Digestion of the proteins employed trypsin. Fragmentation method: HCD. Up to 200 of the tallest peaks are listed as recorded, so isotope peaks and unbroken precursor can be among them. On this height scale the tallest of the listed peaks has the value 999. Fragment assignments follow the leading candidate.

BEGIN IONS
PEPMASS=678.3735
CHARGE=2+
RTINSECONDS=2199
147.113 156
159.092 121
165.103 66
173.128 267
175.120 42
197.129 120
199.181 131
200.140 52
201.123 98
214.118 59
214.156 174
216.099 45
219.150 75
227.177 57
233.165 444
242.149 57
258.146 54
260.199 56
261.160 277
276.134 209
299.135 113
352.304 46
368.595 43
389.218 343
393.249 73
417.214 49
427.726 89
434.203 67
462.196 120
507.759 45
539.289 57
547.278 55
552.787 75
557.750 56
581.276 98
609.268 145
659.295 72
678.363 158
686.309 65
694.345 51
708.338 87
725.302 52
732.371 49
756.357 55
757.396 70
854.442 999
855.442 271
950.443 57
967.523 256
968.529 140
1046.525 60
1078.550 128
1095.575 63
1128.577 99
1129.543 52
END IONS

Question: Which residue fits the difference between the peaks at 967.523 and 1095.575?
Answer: For a gap of 128.052, the match is glutamine (Q), with residue mass 128.059.

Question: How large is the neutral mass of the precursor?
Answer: The expression (m/z − 1.00728) × 2 evaluates to 1354.732 Da.

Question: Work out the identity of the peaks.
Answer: 147.113 -> y1; 393.249 -> y3; 757.396 -> y6; 854.442 -> y7; 427.726 -> y7 2+; 967.523 -> y8; 1095.575 -> y9; 261.160 -> b2; 389.218 -> b3; 539.289 -> y4-NH3; 1078.550 -> y9-NH3; 233.165 -> a2; 214.156 -> int(QL-CO); 242.149 -> int(QL); 276.134 -> int(FQ); 299.135 -> int(PSN); 462.196 -> int(PSNY); 609.268 -> int(PSNYF); 708.338 -> int(PSNYFV); 855.442 -> y7 isotope; 968.529 -> y8 isotope

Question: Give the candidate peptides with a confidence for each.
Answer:
- IFQLPSNYFVK (99%)

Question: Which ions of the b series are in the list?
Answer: b2 and b3.